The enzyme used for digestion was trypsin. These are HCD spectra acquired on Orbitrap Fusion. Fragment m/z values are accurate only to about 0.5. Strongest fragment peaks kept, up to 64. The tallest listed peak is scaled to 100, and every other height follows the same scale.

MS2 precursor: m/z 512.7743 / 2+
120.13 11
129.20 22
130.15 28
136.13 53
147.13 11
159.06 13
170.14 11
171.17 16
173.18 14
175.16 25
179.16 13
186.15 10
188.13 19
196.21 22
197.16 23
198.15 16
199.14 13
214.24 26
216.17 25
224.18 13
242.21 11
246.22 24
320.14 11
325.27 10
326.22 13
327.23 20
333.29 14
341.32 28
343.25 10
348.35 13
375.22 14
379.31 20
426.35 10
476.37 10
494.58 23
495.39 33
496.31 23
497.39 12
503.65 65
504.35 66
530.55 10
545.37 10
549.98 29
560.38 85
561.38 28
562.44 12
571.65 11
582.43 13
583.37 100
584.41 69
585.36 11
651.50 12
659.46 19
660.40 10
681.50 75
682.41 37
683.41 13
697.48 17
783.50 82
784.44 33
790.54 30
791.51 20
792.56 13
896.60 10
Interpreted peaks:
ion	m/z
y1	175.16
y3	333.29
y4	496.31
y5	583.37
y6	682.41
y7	783.50
y8	896.60
b2	242.21
b3	343.25
b2-H2O	224.18
b3-H2O	325.27
b3-NH3	326.22
a2	214.24
prec-H2O 2+	503.65
immonium Y	136.13
y6 M+1	683.41
y7 M+1	784.44
Shortlist:
#1 QLTVSYASR 0.99
Monoisotopic mass: 1023.5349 Da | Precursor error: -0.8 ppm | Matched intensity: 34% | Cleavages seen: 7 of 8 | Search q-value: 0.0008 | Measured neutral mass: 1023.534 Da | Order taken from the database: A7-S8